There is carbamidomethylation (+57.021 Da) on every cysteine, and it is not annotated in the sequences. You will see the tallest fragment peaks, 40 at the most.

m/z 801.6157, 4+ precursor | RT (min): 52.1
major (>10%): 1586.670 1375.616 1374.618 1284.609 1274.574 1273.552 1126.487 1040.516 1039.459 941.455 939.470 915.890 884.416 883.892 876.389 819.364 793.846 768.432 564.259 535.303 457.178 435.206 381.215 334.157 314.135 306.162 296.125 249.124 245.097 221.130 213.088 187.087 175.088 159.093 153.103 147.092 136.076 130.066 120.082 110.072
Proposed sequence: FWTFQELAGHGVPM(ox)PDTFSYGGHEDFSK 90%
PTMs: oxidation on M14 | Formula: C148H199N35O44S | Calculated mass: 3202.4131 Da | Protein: N-acetylaspartylglutamate synthase A (RIMKLA, Q8IXN7) | Organism: Homo sapiens | Measured neutral mass: 3202.434 Da | Residues whose order the peaks leave open: F1-W2, F4-V12, P13-M14, P15-D16, G22-D25, F26-K28
Matched peaks:
- 120.082: Imm-F
- 306.162: a2
- 334.157: b2
- 245.097: int(PM(ox))
- 1126.487: y10
- 876.389: y8
- 915.890: y16^2+
- 793.846: y14^2+
- 221.130: int(TF-CO)
- 1586.670: y14
- 1039.459: y9
- 159.093: Imm-W
- 1375.616: y12 13C
- 1273.552: y11
- 1374.618: y12
- 819.364: y7
- 136.076: Imm-Y
- 457.178: int(PM(ox)PD)
- 296.125: int(PDT-H2O)
- 314.135: int(PDT)
- 381.215: y3
- 883.892: y16-CH4SO^2+
- 213.088: int(PD)
- 564.259: b4-H2O
- 110.072: Imm-H
- 435.206: b3
- 249.124: int(TF)

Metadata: The origin of the sample is Homo sapiens. Proteolytic enzyme: trypsin. The spectra were recorded with HCD fragmentation.